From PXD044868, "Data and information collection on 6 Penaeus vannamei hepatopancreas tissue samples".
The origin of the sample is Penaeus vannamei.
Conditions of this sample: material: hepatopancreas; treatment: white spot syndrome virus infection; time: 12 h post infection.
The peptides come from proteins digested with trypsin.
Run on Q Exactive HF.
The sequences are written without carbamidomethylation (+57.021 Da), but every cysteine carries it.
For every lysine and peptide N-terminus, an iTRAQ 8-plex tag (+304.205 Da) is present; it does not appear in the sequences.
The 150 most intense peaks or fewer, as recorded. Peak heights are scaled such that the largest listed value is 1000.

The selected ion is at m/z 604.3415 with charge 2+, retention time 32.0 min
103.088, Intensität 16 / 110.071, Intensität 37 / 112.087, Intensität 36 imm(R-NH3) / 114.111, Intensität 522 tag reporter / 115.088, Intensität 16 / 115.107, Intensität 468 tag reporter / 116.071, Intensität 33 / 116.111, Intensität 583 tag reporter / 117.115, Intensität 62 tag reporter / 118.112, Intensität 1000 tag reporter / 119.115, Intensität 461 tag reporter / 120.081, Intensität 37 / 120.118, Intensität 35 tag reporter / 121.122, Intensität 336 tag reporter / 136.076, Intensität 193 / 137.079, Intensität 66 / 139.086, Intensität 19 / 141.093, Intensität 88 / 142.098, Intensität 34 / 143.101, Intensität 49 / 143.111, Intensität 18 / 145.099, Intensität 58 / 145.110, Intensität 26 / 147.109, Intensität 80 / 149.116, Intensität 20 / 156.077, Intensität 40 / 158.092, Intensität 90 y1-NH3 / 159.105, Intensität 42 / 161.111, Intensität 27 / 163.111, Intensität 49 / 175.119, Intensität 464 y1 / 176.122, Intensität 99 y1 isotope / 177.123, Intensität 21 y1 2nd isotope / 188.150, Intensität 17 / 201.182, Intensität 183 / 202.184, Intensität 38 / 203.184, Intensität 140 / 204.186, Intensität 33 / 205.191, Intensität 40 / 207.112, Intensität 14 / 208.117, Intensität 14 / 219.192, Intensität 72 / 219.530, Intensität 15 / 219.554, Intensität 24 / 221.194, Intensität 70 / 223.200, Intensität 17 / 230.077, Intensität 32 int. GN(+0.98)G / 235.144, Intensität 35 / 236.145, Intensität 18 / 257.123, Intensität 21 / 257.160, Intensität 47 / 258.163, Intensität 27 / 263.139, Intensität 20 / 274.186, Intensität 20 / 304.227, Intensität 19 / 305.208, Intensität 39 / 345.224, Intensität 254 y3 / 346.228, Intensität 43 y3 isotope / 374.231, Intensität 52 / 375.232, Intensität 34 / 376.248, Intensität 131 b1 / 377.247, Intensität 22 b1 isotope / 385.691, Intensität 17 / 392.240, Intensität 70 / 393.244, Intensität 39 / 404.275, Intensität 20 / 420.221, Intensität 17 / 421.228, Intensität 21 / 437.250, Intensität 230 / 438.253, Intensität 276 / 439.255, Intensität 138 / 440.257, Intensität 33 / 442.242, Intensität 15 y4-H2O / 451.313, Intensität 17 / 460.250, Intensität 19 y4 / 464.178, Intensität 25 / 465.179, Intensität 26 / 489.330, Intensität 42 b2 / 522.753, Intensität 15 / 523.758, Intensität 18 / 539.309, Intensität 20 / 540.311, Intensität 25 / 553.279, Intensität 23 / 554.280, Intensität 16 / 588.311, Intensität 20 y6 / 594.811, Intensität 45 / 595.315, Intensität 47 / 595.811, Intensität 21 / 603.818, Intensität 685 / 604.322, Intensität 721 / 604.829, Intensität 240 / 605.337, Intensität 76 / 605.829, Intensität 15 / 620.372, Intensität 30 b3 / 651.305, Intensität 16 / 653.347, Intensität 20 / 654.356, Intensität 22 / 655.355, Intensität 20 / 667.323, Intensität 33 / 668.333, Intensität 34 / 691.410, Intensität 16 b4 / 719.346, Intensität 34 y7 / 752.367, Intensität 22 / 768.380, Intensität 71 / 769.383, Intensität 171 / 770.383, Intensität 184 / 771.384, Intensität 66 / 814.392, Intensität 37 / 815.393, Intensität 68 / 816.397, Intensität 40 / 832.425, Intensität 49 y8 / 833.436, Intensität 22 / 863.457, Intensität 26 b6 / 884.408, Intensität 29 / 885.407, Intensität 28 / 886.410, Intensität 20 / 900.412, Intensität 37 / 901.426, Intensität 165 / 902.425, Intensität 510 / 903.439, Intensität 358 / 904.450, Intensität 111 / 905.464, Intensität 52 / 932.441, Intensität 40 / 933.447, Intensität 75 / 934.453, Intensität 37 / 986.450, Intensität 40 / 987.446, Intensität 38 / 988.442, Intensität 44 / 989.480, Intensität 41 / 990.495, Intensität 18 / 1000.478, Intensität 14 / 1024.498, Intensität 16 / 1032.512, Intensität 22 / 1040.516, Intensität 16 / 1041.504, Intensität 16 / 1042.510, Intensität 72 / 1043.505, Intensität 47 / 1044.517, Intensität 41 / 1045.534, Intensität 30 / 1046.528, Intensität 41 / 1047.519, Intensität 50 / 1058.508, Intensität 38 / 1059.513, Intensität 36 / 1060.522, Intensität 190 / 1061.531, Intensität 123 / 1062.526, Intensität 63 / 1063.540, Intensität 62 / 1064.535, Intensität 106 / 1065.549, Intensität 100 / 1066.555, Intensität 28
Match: AIMAGN(+0.98)GIR
P(correct): 0.99
Monoisotopic mass: 1206.6697 Da | Precursor error: -1.1 ppm | Intensity explained: 37% | Bond coverage: 7 of 8 | Protein: Gelsolin (C7M84_011321, A0A3R7MUZ7) | Organism: Penaeus vannamei | Observed mass: 1206.668 Da | Residues whose order the peaks leave open: G7-I8